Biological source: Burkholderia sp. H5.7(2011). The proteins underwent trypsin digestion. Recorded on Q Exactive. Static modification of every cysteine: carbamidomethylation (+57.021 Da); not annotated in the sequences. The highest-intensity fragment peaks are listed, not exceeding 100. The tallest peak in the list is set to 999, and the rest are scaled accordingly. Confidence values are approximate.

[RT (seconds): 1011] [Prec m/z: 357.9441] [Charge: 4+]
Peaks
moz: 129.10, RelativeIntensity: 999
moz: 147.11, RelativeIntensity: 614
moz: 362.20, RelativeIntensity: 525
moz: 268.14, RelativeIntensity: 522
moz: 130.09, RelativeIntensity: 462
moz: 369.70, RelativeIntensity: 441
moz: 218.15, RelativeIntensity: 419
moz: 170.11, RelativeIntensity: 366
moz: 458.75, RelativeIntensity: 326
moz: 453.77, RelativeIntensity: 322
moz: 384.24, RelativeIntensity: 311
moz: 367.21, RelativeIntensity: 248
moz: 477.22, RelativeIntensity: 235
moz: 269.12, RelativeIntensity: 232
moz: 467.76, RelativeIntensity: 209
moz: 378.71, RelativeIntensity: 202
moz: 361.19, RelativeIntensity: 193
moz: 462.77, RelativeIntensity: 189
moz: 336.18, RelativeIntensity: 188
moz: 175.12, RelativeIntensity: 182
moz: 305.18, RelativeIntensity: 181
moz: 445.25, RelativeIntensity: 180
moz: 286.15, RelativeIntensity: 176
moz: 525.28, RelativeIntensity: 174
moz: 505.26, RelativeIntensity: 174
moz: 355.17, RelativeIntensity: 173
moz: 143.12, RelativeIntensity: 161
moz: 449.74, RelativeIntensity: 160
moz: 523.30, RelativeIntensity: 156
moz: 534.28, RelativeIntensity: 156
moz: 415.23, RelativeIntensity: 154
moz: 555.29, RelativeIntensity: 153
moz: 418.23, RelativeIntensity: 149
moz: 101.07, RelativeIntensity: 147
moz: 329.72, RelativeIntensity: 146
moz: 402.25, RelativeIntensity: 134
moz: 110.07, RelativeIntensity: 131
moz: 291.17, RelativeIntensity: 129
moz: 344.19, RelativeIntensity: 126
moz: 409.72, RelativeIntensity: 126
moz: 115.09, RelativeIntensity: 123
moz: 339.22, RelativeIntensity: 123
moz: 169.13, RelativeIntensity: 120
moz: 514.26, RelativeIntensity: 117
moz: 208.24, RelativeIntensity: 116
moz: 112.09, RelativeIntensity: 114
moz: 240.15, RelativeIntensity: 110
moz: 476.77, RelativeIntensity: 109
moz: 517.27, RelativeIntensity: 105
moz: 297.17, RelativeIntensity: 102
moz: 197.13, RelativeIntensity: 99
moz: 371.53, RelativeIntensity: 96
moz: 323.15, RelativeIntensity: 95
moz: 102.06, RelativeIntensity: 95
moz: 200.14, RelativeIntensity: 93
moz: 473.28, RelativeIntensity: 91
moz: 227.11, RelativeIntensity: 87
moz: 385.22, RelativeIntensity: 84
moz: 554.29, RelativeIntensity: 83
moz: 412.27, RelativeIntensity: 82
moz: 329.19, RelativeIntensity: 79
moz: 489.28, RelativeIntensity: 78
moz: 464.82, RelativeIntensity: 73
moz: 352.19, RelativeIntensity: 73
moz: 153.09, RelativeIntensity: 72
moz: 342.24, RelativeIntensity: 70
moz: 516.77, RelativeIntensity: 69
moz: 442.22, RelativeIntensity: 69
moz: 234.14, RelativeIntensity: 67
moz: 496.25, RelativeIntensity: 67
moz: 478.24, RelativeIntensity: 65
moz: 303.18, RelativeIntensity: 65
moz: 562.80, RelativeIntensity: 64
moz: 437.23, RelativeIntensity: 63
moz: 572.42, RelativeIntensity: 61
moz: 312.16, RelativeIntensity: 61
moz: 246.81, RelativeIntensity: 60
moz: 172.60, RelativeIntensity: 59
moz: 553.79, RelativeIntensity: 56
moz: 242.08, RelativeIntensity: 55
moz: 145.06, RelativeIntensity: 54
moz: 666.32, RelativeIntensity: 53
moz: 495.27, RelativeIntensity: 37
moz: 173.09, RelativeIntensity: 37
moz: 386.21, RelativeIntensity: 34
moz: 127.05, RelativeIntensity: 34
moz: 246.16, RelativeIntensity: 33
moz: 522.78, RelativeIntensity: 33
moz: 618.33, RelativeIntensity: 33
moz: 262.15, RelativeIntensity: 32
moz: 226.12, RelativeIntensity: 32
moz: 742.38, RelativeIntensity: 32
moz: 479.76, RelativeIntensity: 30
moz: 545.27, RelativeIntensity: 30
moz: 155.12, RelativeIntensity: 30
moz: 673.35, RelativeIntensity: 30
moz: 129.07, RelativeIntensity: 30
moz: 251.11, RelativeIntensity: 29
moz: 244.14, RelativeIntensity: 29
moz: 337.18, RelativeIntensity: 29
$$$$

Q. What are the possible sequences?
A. ERVQSRPVDGSAK (confident)

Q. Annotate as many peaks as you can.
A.
imm Q 101.07
a1 102.06
imm R-17 112.09
internal-GS-18 127.05
y1-18 129.10
y1-17 130.09
internal-GS 145.06
y1 147.11
y3^2 153.09
internal-PV-28 169.13
y4-18^2 172.60
y4-17^2 173.09
internal-PV 197.13
y2-18 200.14
y2 218.15
internal-SR 244.14
b2-18 268.14
b2-17 269.12
b2 286.15
y3 305.18
internal-PVD 312.16
y7^2 337.18
y4-18 344.19
y4 362.20
b3-18 367.21
b6-18^2 369.70
b6^2 378.71
internal-RVQ 384.24
b3 385.22
y8^2 415.23
b7-18^2 418.23
y9-18^2 449.74
y9^2 458.75
b8-18^2 467.76
b8^2 476.77
y5 477.22
b4-18 495.27
b4-17 496.25
y10-17^2 514.26
y10^2 522.78
b9-18^2 525.28
b9^2 534.28
b10-18^2 553.79
b10^2 562.80
y7 673.35

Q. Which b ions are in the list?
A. b2, b3, b6, b8, b9 and b10.